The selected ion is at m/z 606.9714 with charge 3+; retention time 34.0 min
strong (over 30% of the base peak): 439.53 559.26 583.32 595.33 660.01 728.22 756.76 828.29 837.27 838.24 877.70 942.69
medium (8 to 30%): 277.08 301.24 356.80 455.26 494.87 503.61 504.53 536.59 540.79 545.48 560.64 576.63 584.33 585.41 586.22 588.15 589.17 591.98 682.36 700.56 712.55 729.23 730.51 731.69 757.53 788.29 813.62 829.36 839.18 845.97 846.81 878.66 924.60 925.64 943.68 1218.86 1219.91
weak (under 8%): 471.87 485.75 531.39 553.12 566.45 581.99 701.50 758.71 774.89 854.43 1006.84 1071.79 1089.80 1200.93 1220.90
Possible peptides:
1. GSYGHVVIEFEPNKDK (almost certain, 99%)
Modifications: none
Calculated mass: 1817.8948 Da
Cleavages seen: 9 of 15
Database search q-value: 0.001
Neutral mass: 1817.892 Da
Residues whose order the peaks leave open: G1-S2, H5-V7, E11-P12, N13-D15
Annotated peaks: {"301.24": "b6++ or y5++", "439.53": "y7++", "471.87": "b9++", "485.75": "y12+++", "504.53": "y4", "536.59": "b10-H2O++", "545.48": "b10++", "559.26": "y14+++", "560.64": "y9++", "700.56": "b7", "701.50": "b7 isotope", "712.55": "y6-H2O", "728.22": "y12++", "730.51": "y6", "731.69": "y6 isotope", "756.76": "y13++", "813.62": "b8", "828.29": "b15-H2O++", "837.27": "b15++", "877.70": "y7", "878.66": "y7 isotope", "924.60": "b9-H2O", "925.64": "b9-H2O isotope", "942.69": "b9", "943.68": "b9 isotope", "1006.84": "y8", "1071.79": "b10-H2O", "1089.80": "b10", "1218.86": "y10 or b11"}

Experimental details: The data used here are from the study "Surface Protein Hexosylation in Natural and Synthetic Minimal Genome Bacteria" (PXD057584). Species listed for the study: Mycoplasmoides genitalium G37 and Mycoplasma mycoides subsp. capri str. GM12. Experimental condition: strain: JCVI-Syn3A; material: membrane-enriched cell fraction; genotype: synthetic minimal genome; medium: SP4 medium with 3 mg/mL maltose; time: stationary phase; extract: trypsin/Lys-C digest, C18 cleanup. The digesting enzyme was trypsin. Instrument for these spectra: LTQ Orbitrap Velos Pro. Fragment m/z values are accurate only to about 0.5.